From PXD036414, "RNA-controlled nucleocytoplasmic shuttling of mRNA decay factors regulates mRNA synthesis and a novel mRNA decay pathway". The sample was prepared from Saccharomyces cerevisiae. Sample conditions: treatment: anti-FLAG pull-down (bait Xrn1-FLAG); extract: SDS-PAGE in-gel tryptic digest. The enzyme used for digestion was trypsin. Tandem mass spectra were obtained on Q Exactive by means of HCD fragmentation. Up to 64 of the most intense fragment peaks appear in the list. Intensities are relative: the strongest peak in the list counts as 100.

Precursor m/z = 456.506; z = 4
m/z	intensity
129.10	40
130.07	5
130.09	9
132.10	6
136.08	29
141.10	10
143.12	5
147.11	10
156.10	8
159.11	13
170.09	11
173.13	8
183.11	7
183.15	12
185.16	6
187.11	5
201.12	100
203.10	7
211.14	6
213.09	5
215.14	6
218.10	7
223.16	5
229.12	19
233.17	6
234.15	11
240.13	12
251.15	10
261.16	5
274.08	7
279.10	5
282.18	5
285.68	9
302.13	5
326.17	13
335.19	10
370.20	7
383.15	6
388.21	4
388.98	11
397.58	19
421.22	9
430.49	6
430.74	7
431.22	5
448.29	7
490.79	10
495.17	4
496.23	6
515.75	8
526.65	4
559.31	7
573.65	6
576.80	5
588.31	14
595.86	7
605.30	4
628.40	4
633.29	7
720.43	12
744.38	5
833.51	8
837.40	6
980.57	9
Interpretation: NMHLHPLFLSK[+57.0215]ITSK (prob. 70%)
Assignments: {"147.11": "y_1 +K", "234.15": "y_2 +S", "335.19": "y_3 +T", "720.43": "y_6 +SK[+57.0215]I", "833.51": "y_7 +L", "980.57": "y_8 +F", "490.79": "y_8++", "595.86": "y_10++ +PL", "397.58": "y_10+++", "526.65": "y_13+++ +HLH", "383.15": "b_3 +NMH", "496.23": "b_4 +L", "129.10": "y_1-H2O", "130.09": "y_1-NH3", "218.10": "a_2", "388.21": "internal HLH"}